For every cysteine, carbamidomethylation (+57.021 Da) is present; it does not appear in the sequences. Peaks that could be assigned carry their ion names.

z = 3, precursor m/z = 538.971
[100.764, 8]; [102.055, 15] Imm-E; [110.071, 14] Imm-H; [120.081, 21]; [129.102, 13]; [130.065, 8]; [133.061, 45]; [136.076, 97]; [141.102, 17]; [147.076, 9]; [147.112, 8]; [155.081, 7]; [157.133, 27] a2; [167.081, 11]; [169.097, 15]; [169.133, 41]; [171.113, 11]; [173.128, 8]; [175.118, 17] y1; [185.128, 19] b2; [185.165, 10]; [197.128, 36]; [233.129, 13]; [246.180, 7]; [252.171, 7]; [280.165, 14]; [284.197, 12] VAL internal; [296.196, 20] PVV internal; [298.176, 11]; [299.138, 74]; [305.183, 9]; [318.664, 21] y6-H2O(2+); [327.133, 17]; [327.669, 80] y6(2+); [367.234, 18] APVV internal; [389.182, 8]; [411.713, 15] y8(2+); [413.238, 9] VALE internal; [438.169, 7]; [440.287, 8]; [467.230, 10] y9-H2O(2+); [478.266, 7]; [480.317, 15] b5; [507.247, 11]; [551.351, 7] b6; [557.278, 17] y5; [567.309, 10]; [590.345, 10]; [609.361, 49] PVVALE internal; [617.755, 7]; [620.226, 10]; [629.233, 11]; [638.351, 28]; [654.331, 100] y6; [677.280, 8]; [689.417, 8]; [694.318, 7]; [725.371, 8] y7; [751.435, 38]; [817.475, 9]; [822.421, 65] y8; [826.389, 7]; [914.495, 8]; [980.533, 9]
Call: LAPVVALEPAPGTHSR [very strong, 99%]
PTMs: none
Molecular formula: C72H119N21O21
Protein match: Conserved protein (Rv2955c, P95137)
Protein positions: 148-163
Protein's organism: Mycobacterium tuberculosis
Order taken from the database: L1-A2, P3-V5, L7-E8, G12-S15

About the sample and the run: The study's record names Homo sapiens and Mycobacterium tuberculosis H37Rv. Experimental condition: material: exhaled breath condensate; extract: total protein, trypsin digest. Enzyme: trypsin. Data were collected on Q Exactive HF-X.